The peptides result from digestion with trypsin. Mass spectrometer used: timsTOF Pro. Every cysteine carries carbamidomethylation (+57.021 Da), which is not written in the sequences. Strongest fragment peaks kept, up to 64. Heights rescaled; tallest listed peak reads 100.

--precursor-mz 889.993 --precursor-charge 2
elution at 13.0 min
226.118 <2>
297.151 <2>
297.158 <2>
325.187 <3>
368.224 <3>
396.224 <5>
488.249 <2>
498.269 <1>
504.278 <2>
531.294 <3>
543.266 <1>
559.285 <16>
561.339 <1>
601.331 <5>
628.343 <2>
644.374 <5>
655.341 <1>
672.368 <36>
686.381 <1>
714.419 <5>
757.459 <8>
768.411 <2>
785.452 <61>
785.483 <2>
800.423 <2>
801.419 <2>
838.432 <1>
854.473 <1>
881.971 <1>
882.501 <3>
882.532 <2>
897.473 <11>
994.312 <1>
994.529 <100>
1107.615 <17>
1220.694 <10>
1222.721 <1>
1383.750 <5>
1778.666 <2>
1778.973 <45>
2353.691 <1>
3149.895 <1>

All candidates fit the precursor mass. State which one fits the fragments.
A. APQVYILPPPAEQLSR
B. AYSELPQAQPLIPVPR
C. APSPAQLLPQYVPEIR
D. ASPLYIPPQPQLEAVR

A, i.e. APQVYILPPPAEQLSR. Matched b and y ions per candidate: 13 for A, 1 for B, 1 for C and 1 for D.

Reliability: almost certain
Peak annotations: int(PQ) 226.118, b3 297.158, int(PQV) 325.187, b4 396.224, int(PQVY) 488.249, int(QVYI) 504.278, a5 531.294, b5 559.285, int(PQVYI) 601.331, a6 644.374, b6-NH3 655.341, b6 672.368, int(PQVYIL) 714.419, a7 757.459, b7 785.452, y7 800.423, y7 isotope 801.419, y15^2+ 854.473, b8 882.501, y8 897.473, y9 994.529, y10 1107.615, y11 1220.694, y12 1383.750, precursor 1778.973